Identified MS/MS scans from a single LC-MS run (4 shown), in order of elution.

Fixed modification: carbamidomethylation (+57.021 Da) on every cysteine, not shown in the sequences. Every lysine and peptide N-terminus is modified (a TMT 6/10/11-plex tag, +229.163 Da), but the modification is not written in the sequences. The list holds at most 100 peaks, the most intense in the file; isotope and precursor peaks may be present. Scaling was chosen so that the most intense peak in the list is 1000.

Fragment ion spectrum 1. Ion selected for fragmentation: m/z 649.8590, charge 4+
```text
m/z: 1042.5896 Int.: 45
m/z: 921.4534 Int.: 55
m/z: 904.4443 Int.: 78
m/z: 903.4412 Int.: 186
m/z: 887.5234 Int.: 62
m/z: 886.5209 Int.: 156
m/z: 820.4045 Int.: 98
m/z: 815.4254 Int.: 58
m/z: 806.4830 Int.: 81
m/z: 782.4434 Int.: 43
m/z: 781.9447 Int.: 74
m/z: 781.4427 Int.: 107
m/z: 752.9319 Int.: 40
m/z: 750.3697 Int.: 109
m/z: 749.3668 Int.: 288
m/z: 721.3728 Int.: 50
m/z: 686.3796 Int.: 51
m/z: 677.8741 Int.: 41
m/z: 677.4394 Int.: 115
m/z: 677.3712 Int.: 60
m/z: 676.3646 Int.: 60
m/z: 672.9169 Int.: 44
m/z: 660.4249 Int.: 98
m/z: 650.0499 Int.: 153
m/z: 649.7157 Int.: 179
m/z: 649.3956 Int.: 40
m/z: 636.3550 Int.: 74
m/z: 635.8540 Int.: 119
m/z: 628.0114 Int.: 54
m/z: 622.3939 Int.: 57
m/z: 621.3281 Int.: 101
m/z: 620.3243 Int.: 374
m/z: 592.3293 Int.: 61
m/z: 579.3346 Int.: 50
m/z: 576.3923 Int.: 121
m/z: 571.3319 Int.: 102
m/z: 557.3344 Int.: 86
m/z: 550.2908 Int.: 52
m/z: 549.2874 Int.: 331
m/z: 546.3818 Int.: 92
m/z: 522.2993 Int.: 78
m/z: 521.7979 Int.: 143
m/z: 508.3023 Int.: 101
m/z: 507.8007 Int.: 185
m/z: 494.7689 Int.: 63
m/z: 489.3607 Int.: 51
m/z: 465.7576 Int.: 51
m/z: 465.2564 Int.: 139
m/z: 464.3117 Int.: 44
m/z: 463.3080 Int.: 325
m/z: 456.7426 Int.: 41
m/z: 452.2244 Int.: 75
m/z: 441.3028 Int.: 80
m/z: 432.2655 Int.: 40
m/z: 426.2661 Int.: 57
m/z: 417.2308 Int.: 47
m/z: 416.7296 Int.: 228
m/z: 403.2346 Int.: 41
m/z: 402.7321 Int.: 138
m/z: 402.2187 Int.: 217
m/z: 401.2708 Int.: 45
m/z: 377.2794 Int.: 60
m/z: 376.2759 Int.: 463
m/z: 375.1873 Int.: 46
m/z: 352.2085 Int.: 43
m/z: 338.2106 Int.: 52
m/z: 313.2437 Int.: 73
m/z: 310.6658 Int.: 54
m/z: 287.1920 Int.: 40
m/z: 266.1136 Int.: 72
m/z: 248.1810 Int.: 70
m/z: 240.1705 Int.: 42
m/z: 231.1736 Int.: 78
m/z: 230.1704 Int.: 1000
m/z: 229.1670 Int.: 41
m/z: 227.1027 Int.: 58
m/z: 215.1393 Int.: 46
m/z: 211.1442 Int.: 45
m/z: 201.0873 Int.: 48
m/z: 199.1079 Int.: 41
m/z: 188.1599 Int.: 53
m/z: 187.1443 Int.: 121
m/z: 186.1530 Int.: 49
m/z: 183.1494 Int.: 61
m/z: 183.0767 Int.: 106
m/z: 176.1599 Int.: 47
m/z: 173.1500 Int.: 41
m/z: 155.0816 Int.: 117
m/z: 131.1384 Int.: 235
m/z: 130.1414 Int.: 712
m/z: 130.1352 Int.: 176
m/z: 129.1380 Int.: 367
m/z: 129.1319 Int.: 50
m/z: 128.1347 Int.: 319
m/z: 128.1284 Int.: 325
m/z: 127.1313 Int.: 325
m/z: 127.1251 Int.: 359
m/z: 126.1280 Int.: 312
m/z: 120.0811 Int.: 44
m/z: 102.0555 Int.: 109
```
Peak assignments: 376.2759: y1+, 489.3607: y2+, 546.3818: y3+, 660.4249: y4+, 886.5209: y6+, 622.3939: y7++, 672.9169: y8++, 752.9319: y9++, 781.4427: y10++, 287.1920: b1+, 402.2187: b2+, 549.2874: b3+, 620.3243: b4+, 749.3668: b5+, 820.4045: b6+, 921.4534: b7+, 903.4412: b7-H2O+, 592.3293: a4+, 721.3728: a5+, 676.3646: internal-GCTK, 102.0555: Imm-E, 120.0811: Imm-F, 230.1704: whole tag, 126.1280: reporter, 127.1251: reporter, 127.1313: reporter, 128.1284: reporter, 128.1347: reporter, 129.1319: reporter, 129.1380: reporter, 130.1352: reporter, 130.1414: reporter, 131.1384: reporter, 231.1736: whole tag isotope, 377.2794: y1+ isotope, 550.2908: b3+ isotope, 621.3281: b4+ isotope, 677.3712: internal-GCTK isotope, 750.3697: b5+ isotope, 781.9447: y10++ isotope, 782.4434: y10++ 2nd isotope, 887.5234: y6+ isotope, 904.4443: b7-H2O+ isotope
Candidate sequences:
1. GDFAEATIGCTKPENGLK at M+1	near certain
Calculated mass: 2594.3983 Da
Matched intensity: 63%
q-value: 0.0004
Order taken from the database: P13-E14

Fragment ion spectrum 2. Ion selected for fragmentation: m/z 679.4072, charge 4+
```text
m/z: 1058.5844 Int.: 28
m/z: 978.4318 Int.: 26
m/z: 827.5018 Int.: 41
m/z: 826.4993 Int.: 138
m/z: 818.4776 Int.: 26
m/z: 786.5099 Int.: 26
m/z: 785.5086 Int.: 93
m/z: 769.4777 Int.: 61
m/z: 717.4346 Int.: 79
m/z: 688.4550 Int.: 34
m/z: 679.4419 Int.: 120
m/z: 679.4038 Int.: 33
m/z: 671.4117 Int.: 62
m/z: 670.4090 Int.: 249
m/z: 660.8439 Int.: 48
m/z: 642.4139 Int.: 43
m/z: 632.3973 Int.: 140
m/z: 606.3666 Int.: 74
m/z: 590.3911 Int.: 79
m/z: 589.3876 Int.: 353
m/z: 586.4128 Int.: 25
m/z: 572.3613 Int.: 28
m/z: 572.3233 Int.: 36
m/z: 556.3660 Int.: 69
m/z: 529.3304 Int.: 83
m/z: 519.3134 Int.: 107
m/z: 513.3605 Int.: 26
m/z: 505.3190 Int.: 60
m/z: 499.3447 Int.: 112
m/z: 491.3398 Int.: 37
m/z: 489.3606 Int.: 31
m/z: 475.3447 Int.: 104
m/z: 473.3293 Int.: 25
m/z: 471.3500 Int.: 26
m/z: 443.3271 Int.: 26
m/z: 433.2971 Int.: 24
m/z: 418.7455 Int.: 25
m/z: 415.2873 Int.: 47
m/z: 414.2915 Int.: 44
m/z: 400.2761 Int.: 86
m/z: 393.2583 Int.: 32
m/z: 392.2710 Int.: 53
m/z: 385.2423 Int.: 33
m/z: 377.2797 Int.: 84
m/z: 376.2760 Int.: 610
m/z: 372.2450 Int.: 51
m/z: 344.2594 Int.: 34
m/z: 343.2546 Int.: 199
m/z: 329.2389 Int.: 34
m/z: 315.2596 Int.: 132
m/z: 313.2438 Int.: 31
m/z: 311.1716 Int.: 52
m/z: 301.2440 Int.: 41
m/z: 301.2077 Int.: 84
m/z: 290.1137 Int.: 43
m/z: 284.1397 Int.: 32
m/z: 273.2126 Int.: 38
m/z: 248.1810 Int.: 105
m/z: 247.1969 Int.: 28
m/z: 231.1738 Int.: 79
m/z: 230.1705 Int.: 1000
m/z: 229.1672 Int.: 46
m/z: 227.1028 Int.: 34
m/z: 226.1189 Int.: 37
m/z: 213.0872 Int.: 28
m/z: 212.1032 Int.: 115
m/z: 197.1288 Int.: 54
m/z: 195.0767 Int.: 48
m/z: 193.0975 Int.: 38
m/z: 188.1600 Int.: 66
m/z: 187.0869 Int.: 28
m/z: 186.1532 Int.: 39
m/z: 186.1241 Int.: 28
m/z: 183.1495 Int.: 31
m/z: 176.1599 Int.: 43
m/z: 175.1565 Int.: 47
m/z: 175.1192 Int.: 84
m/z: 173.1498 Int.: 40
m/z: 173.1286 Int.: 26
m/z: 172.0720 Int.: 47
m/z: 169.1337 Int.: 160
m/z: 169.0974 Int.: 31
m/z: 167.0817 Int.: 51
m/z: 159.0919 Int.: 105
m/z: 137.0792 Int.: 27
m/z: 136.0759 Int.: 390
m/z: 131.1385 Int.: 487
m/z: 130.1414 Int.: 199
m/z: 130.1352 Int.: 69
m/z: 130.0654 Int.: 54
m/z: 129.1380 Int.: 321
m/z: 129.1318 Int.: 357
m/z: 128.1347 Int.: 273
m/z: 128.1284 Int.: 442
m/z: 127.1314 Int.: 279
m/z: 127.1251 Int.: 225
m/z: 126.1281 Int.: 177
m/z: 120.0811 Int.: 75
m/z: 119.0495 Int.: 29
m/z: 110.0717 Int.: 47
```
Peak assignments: 376.2760: y1+, 475.3447: y2+, 589.3876: y3+, 688.4550: y4+, 785.5086: y5+, 393.2583: y5++, 343.2546: b1+, 400.2761: b2+, 499.3447: b3+, 556.3660: b4+, 670.4090: b5+, 769.4777: b6+, 826.4993: b7+, 572.3613: y3-NH3+, 1058.5844: b9-H2O+, 315.2596: a1+, 471.3500: a3+, 642.4139: a5+, 311.1716: internal-NPV, 529.3304: internal-GKN, 136.0759: Imm-Y, 230.1705: whole tag, 126.1281: reporter, 127.1251: reporter, 127.1314: reporter, 128.1284: reporter, 128.1347: reporter, 129.1318: reporter, 129.1380: reporter, 130.1352: reporter, 130.1414: reporter, 131.1385: reporter, 137.0792: Imm-Y isotope, 231.1738: whole tag isotope, 344.2594: b1+ isotope, 377.2797: y1+ isotope, 590.3911: y3+ isotope, 671.4117: b5+ isotope, 786.5099: y5+ isotope, 827.5018: b7+ isotope
Candidate sequences:
1. IGVGNVGYSIGKNPNPVNVK at M+1	near certain
Calculated mass: 2712.5895 Da
Matched intensity: 70%
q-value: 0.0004
Order taken from the database: Y8-N15

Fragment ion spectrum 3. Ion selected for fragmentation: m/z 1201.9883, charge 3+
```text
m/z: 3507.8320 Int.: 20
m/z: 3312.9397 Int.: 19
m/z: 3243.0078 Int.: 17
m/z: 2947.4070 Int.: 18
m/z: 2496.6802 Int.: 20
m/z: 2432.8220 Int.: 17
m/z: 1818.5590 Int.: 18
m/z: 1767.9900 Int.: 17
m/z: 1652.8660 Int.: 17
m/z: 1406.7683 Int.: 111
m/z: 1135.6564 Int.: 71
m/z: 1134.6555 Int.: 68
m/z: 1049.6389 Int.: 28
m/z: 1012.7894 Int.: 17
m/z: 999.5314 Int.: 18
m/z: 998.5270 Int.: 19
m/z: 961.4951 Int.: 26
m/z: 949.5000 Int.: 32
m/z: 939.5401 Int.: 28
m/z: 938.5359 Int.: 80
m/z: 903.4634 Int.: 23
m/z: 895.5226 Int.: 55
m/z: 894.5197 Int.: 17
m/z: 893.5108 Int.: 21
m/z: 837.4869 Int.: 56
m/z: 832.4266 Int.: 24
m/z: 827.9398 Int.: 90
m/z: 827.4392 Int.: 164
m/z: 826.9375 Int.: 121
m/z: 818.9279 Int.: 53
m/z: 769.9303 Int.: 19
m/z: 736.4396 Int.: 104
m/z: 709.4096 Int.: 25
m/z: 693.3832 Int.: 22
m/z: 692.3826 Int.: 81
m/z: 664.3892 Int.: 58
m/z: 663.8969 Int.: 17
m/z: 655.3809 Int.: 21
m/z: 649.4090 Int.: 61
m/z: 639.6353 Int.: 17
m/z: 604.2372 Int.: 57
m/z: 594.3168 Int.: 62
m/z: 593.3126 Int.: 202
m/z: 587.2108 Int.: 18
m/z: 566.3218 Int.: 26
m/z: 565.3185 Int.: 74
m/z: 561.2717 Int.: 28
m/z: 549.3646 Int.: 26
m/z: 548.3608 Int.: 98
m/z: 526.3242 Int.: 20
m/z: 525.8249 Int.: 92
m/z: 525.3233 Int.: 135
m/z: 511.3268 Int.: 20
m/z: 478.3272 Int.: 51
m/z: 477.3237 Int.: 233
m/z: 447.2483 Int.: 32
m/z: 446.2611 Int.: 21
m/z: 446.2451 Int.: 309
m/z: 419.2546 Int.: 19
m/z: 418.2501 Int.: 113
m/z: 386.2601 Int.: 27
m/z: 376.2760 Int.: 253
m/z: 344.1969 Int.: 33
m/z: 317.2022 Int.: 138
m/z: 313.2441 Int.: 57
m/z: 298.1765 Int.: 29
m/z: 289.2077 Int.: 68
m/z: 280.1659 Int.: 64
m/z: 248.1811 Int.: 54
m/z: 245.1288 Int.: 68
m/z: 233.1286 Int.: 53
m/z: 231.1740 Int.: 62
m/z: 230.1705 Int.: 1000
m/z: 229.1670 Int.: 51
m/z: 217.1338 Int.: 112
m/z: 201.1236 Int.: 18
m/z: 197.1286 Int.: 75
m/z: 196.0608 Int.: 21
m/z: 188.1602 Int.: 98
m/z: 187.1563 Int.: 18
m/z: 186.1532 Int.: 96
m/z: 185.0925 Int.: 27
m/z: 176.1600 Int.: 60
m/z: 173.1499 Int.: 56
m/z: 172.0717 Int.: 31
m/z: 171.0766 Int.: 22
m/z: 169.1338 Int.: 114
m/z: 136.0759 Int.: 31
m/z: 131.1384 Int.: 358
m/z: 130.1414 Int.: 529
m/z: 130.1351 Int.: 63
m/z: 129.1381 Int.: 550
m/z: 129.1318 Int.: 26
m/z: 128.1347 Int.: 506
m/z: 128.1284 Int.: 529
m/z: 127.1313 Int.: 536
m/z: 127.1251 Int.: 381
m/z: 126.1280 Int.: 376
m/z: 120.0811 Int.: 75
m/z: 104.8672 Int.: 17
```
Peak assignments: 376.2760: y1+, 477.3237: y2+, 548.3608: y3+, 649.4090: y4+, 736.4396: y5+, 837.4869: y6+, 938.5359: y7+, 1134.6555: y9+, 317.2022: b1+, 446.2451: b2+, 593.3126: b3+, 692.3826: b4+, 1049.6389: b5+, 525.3233: b5++, 655.3809: b7++, 1652.8660: b10+, 826.9375: b10++, 998.5270: b13++, 709.4096: y12-H2O++, 1406.7683: b8-NH3+, 289.2077: a1+, 418.2501: a2+, 565.3185: a3+, 664.3892: a4+, 169.1338: internal-PV-CO, 172.0717: internal-GN, 197.1286: internal-PV, 201.1236: internal-LS, 217.1338: internal-PF-CO, 245.1288: internal-PF, 280.1659: internal-TPV-H2O, 298.1765: internal-TPV, 344.1969: internal-PFV, 604.2372: internal-PYNND, 120.0811: Imm-F, 136.0759: Imm-Y, 230.1705: whole tag, 126.1280: reporter, 127.1251: reporter, 127.1313: reporter, 128.1284: reporter, 128.1347: reporter, 129.1318: reporter, 129.1381: reporter, 130.1351: reporter, 130.1414: reporter, 131.1384: reporter, 231.1740: whole tag isotope, 419.2546: a2+ isotope, 447.2483: b2+ isotope, 478.3272: y2+ isotope, 525.8249: b5++ isotope, 526.3242: b5++ 2nd isotope, 549.3646: y3+ isotope, 566.3218: a3+ isotope, 594.3168: b3+ isotope, 693.3832: b4+ isotope, 827.4392: b10++ isotope, 827.9398: b10++ 2nd isotope, 939.5401: y7+ isotope, 1135.6564: y9+ isotope
Candidate sequences:
1. SEFVKPYNNDPFVGNLSTPVTTSTATK at M+2	near certain
Calculated mass: 3600.9284 Da
Matched intensity: 88%
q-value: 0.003
Order taken from the database: P6-Y7, N8-D10, P11-V13, G14-T18, P19-V20

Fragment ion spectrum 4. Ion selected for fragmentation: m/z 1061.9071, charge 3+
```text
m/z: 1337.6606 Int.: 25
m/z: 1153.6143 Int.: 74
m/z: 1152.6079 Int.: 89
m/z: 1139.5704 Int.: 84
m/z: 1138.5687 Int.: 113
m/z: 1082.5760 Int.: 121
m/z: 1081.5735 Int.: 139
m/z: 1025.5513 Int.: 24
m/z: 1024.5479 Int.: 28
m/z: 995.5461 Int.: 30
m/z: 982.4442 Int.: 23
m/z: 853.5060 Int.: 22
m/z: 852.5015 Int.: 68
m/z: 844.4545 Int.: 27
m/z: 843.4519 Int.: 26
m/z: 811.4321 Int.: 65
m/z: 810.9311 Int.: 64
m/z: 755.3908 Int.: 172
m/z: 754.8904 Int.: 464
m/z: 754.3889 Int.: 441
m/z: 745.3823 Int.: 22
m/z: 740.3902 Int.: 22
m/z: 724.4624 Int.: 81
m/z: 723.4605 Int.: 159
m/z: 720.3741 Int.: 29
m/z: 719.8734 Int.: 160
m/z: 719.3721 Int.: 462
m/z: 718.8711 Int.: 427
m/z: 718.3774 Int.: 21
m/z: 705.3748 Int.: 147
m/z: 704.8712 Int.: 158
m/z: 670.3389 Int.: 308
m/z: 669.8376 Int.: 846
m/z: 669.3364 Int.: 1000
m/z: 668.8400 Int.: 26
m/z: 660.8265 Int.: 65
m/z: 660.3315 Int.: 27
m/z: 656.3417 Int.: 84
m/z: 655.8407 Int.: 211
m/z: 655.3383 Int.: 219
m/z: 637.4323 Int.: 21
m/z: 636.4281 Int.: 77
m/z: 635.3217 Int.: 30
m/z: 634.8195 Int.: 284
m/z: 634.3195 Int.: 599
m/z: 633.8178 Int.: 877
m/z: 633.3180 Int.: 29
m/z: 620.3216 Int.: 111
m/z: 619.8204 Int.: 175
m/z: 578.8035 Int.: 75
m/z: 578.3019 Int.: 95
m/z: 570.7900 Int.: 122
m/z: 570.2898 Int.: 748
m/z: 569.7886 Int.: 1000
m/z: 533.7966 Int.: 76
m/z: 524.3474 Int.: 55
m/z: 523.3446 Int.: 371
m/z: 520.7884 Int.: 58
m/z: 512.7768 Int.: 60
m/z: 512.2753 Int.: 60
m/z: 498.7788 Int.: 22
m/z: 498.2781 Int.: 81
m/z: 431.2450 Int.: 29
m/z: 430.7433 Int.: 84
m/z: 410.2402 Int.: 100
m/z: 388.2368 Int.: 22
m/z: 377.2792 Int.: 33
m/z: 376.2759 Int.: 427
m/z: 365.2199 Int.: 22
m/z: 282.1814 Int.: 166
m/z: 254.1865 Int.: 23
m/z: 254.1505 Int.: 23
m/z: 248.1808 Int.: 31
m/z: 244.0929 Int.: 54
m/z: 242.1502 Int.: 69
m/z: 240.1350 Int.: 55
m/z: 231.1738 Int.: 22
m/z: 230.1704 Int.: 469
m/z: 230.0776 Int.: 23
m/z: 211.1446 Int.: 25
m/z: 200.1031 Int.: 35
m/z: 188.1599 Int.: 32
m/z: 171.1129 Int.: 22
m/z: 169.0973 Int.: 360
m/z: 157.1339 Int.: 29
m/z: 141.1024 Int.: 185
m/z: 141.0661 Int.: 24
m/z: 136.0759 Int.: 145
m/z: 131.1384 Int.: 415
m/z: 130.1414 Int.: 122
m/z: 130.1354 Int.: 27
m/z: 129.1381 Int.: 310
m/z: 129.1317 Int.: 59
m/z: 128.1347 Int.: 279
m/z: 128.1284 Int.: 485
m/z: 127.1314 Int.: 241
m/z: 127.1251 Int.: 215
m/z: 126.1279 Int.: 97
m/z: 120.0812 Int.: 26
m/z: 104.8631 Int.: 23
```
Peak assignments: 376.2759: y1+, 523.3446: y2+, 636.4281: y3+, 723.4605: y4+, 852.5015: y5+, 1024.5479: y7+, 512.7768: y7++, 1081.5735: y8+, 1152.6079: y9+, 430.7433: b7++, 512.2753: b8++, 1138.5687: b9+, 569.7886: b9++, 633.8178: b10++, 1337.6606: b11+, 669.3364: b11++, 718.8711: b12++, 754.3889: b13++, 810.9311: b14++, 242.1502: b3-NH3++, 843.4519: b7-NH3+, 660.3315: b11-H2O++, 660.8265: b11-NH3++, 745.3823: b13-H2O++, 141.1024: internal-PA-CO, 169.0973: internal-PA, 171.1129: internal-AV, 200.1031: internal-QA, 211.1446: internal-LP, 230.0776: internal-GGD, 244.0929: internal-DQ, 282.1814: internal-ALP, 410.2402: internal-PALQ, 120.0812: Imm-F, 136.0759: Imm-Y, 230.1704: whole tag, 126.1279: reporter, 127.1251: reporter, 127.1314: reporter, 128.1284: reporter, 128.1347: reporter, 129.1317: reporter, 129.1381: reporter, 130.1354: reporter, 130.1414: reporter, 131.1384: reporter, 231.1738: whole tag isotope, 377.2792: y1+ isotope, 431.2450: b7++ isotope, 524.3474: y2+ isotope, 570.2898: b9++ isotope, 570.7900: b9++ 2nd isotope, 634.3195: b10++ isotope, 634.8195: b10++ 2nd isotope, 635.3217: b10++ 3rd isotope, 637.4323: y3+ isotope, 669.8376: b11++ isotope, 670.3389: b11++ 2nd isotope, 719.3721: b12++ isotope, 719.8734: b12++ 2nd isotope, 720.3741: b12++ 3rd isotope, 724.4624: y4+ isotope, 754.8904: b13++ isotope, 755.3908: b13++ 2nd isotope, 811.4321: b14++ isotope, 844.4545: b7-NH3+ isotope, 853.5060: y5+ isotope, 1025.5513: y7+ isotope, 1082.5760: y8+ isotope, 1139.5704: b9+ isotope, 1153.6143: y9+ isotope
Candidate sequences:
1. GRGTTTGYDQAVALPALQAGGDESLFK at M+2	near certain
Calculated mass: 3180.6821 Da
Matched intensity: 88%
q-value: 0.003
Order taken from the database: G1-G7, P15-Q18, G21-D22

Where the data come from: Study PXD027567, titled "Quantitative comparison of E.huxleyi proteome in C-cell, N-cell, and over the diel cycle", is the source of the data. The sample comes from Emiliania huxleyi. Quantitative TMT proteomics of whole-cell Emiliania huxleyi proteome over a 24 hour light/dark cycle, and comparing calcifying C-cells with non-calcifying N-cells. The design samples time points across the diel cycle. Enzyme: trypsin. The measurements used Q Exactive HF as the mass spectrometer and HCD for fragmentation.